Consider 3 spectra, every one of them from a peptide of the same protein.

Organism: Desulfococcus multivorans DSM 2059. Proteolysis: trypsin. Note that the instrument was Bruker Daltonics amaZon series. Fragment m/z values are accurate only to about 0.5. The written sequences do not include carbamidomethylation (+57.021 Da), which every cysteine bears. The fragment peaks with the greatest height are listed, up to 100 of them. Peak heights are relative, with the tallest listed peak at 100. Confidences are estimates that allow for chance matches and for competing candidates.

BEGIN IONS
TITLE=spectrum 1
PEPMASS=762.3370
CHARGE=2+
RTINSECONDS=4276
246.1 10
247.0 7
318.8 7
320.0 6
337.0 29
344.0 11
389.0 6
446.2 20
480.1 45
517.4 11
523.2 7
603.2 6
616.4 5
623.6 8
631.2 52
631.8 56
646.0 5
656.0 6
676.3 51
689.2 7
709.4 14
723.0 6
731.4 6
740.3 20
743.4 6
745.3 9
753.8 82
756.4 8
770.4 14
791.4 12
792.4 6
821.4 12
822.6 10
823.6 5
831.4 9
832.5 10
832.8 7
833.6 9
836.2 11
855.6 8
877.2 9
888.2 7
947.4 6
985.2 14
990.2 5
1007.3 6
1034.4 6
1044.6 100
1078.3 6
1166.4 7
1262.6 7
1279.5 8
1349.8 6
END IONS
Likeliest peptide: FDGCPNGCVASIAR
P(correct): 99%
Competing matches: none in contention
Peak labels: {"y2": 246.1, "y7 2+": 389.0, "y4": 446.2, "b4": 480.1, "y5": 517.4, "y6": 616.4, "y12 2+": 631.8, "b7-NH3": 731.4, "p-H2O 2+": 753.8, "y9": 947.4, "b9-NH3": 990.2, "b9": 1007.3, "y10": 1044.6, "b10": 1078.3}

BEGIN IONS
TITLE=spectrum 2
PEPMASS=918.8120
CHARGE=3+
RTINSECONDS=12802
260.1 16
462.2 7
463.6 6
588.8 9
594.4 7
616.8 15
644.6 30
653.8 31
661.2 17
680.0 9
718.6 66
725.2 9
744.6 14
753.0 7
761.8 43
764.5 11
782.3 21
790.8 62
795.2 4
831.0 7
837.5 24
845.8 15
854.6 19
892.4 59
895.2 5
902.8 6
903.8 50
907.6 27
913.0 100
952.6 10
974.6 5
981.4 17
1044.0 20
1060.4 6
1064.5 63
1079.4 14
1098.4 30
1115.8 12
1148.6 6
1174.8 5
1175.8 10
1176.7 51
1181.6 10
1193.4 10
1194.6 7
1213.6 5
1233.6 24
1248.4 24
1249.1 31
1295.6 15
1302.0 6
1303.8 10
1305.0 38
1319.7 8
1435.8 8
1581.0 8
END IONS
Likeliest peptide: MKHETPLLDQLESGPWPSFVSDLK
P(correct): 99%
Competing matches: none in contention
Peak labels: {"y2 or b2": 260.1, "y4": 462.2, "y11 2+": 616.8, "b11 2+": 653.8, "b12 2+": 718.6, "y13 2+": 725.2, "b13-H2O 2+": 753.0, "b13 2+": 761.8, "b14 2+": 790.8, "y7": 795.2, "b7": 837.5, "y15 2+": 845.8, "y8": 892.4, "y16 2+": 902.8, "p-H2O 3+": 913.0, "y9-H2O": 1060.4, "y19 2+": 1064.5, "y10": 1175.8, "b21-H2O 2+": 1181.6, "b10": 1193.4, "y22 2+ or b22 2+": 1248.4, "b23-H2O 2+": 1295.6, "b23 2+": 1305.0, "y12": 1319.7, "b12": 1435.8}

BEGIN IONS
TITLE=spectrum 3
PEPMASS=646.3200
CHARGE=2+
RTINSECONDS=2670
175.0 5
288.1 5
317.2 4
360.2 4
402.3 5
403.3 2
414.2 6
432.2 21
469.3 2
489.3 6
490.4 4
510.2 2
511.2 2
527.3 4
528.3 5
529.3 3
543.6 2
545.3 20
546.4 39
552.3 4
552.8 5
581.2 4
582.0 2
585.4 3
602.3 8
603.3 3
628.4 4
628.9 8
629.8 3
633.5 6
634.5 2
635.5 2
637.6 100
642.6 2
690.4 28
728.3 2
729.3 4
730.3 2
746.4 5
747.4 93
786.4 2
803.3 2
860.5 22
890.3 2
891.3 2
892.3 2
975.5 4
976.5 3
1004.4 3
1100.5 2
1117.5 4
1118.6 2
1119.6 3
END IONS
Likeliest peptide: MGQDLGGSGSNLR
P(correct): 99%
Competing matches: none in contention
Peak labels: {"y1": 175.0, "y2": 288.1, "b3": 317.2, "y3": 402.3, "y3 13C": 403.3, "b4-H2O": 414.2, "b4": 432.2, "y4": 489.3, "b5-H2O": 527.3, "b5": 545.3, "y5": 546.4, "y11 2+": 552.3, "b6-NH3": 585.4, "b6": 602.3, "b6 13C": 603.3, "y6": 633.5, "y6 13C": 634.5, "p-H2O 2+": 637.6, "y7": 690.4, "b8-H2O": 728.3, "b8": 746.4, "y8": 747.4, "b9-NH3": 786.4, "y9": 860.5, "b10": 890.3, "y10": 975.5, "b11": 1004.4, "b12-NH3": 1100.5, "b12": 1117.5, "b12 13C": 1118.6}

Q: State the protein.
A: Sulfite reductase, dissimilatory-type alpha subunit (dsmv_2205, S7TVX7).

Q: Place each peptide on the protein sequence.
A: MKHETPLLDQLESGPWPSFVSDLK (2-25), MGQDLGGSGSNLR (160-172), FDGCPNGCVASIAR (218-231).

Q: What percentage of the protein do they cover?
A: They cover 12% of the protein, 51 of its 437 residues.